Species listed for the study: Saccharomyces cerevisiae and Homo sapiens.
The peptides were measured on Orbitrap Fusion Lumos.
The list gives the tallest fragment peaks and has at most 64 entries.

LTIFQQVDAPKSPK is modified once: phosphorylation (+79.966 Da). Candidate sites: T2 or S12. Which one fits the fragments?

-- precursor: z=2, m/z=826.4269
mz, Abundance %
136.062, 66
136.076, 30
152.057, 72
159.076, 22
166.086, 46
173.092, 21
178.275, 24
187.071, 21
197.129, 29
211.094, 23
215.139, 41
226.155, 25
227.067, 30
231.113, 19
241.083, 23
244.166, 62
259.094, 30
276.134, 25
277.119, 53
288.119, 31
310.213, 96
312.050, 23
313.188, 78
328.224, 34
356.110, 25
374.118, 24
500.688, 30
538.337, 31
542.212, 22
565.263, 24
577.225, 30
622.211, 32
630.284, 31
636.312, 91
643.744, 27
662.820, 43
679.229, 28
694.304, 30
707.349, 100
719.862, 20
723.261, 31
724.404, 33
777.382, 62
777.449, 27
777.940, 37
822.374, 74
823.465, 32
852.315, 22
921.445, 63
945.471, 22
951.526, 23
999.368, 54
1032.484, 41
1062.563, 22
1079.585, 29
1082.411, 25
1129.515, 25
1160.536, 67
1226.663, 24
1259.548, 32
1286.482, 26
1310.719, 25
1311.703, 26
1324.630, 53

With the modification on S12 there is a fit to y_5 at 636.312, y_6 at 707.349 and y_7 at 822.374; with it on T2 there is not. Answer: S12 (LTIFQQVDAPKS[Phospho]PK).

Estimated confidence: 99%
Ions assigned: int(DA-CO) = 159.076; int(DA) = 187.071; b_2-H2O = 197.129; b_2 = 215.139; y_2-H2O = 226.155; y_2 = 244.166; int(FQ) = 276.134; b_3-H2O = 310.213; y_3-H3PO4 = 313.188; b_3 = 328.224; y_5-H3PO4 = 538.337; y_5 = 636.312; y_11^2 = 662.820; y_6 = 707.349; y_7-H3PO4 = 724.404; y_7 = 822.374; y_8-H3PO4 = 823.465; y_8 = 921.445; y_9-H3PO4 = 951.526; y_9-NH3 = 1032.484; y_10-H3PO4 = 1079.585; y_10-NH3 = 1160.536; y_11-H3PO4 = 1226.663; b_12-H3PO4 = 1310.719; b_12-H3PO4 iso1 = 1311.703; y_11 = 1324.630